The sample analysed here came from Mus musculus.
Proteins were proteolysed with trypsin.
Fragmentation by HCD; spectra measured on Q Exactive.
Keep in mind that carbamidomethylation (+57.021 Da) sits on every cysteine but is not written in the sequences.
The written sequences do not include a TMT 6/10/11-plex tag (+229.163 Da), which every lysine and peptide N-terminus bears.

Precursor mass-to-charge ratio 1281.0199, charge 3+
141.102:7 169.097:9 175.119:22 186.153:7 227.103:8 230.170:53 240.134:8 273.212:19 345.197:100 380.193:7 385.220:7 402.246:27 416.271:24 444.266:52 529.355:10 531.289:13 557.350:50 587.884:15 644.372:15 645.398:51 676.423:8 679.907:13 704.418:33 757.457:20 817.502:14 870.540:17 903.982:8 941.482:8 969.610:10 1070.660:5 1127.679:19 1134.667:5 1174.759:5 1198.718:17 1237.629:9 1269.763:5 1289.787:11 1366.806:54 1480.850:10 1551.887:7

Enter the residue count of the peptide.
31 amino acid residues.

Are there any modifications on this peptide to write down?
The answer is no.

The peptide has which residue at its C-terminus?
R (arginine).

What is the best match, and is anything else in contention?
VLFLKDCVGPEVENACANPAAGTVILLENLR, probability 0.90

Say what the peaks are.
mz,ion
175.119,y1
230.170,intact tag
240.134,int. PAA
385.220,y3-NH3
402.246,y3
531.289,y4
587.884,b6^2+
644.372,y5
757.457,y6
870.540,y7
969.610,y8
1070.660,y9
1127.679,y10
1174.759,b6
1198.718,y11
1269.763,y12
1366.806,y13
1480.850,y14
1551.887,y15

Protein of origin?
Phosphoglycerate kinase 1 (Pgk1, P09411), residues 93 to 123.